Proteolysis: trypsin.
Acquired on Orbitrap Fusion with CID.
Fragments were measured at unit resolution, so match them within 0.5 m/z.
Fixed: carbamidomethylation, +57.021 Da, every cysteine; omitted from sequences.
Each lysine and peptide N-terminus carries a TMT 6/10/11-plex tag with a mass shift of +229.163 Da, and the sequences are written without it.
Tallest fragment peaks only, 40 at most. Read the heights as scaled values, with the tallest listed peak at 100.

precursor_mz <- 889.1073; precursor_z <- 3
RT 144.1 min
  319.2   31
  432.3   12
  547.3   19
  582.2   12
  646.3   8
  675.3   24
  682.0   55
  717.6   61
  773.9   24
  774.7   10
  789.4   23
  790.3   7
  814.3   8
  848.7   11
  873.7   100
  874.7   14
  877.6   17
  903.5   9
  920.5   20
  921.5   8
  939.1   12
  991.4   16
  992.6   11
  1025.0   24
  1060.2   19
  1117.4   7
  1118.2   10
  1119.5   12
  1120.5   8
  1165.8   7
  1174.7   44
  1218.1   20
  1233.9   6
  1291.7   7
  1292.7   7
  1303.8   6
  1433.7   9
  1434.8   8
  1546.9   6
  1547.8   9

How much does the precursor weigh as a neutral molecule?
Multiplying (m/z − 1.00728) by 3 gives a neutral mass of 2664.300 Da.

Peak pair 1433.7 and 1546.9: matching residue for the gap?
That is a gap of 113.2, so it matches leucine or isoleucine (L/I) (residue mass 113.1).

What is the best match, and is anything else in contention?
AEFATVEDAQAALQAMNGADISGR
How sure: 0.99

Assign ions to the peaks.
* 319.2 = y3
* 432.3 = y4
* 547.3 = y5
* 675.3 = y7
* 789.4 = y8
* 920.5 = y9
* 991.4 = y10
* 1119.5 = y11
* 582.2 = b9^2
* 1291.7 = b10
* 646.3 = b10^2
* 682.0 = b11^2
* 1433.7 = b12
* 717.6 = b12^2
* 1546.9 = b13
* 773.9 = b13^2
* 873.7 = b15^2
* 939.1 = b16^2
* 1060.2 = b19^2
* 1117.4 = b20^2
* 790.3 = y8 isotope
* 921.5 = y9 isotope
* 992.6 = y10 isotope
* 1120.5 = y11 isotope
* 1434.8 = b12 isotope